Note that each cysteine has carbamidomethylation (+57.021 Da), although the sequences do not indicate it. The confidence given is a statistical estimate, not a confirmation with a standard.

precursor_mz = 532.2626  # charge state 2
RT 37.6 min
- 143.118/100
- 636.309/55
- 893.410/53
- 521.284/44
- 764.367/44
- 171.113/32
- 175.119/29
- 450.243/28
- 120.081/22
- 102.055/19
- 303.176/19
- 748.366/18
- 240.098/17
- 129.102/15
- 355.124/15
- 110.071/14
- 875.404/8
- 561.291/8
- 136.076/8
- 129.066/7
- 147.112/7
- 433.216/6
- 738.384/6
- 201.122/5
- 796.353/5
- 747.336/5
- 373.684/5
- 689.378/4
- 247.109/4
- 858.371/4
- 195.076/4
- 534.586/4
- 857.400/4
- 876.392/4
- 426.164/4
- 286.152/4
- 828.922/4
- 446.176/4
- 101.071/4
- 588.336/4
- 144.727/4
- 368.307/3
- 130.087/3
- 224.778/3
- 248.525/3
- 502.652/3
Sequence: GLEQDAFQR (99%)
Mods: none; Elemental formula: C45H70N14O16; Calculated mass: 1062.5094 Da; Mass error: +1.2 ppm; Bond coverage: 7 of 8; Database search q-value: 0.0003; From protein: S8 family peptidase (PV946_09805, A0AAP3YES9); Protein's organism: Bacillus amyloliquefaciens; Order taken from the database: G1-L2
Peak labels: 175.119 = y1; 303.176 = y2; 450.243 = y3; 521.284 = y4; 636.309 = y5; 764.367 = y6; 893.410 = y7; 171.113 = b2; 286.152 = y2-NH3; 433.216 = y3-NH3; 747.336 = y6-NH3; 373.684 = y6-H2O 2+; 875.404 = y7-H2O; 876.392 = y7-NH3; 143.118 = a2; 101.071 = imm Q; 102.055 = imm E; 120.081 = imm F

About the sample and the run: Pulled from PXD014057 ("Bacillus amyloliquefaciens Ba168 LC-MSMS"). This one is from Bacillus amyloliquefaciens. Experimental condition: strain: Ba168 (CGMCC 6462); material: culture supernatant proteins; medium: inorganic nitrogen medium (glucose, ammonium sulfate); time: 72 h; extract: ammonium sulfate precipitate, tryptic digest. Proteins were subjected to digestion with trypsin. Instrument: Q Exactive.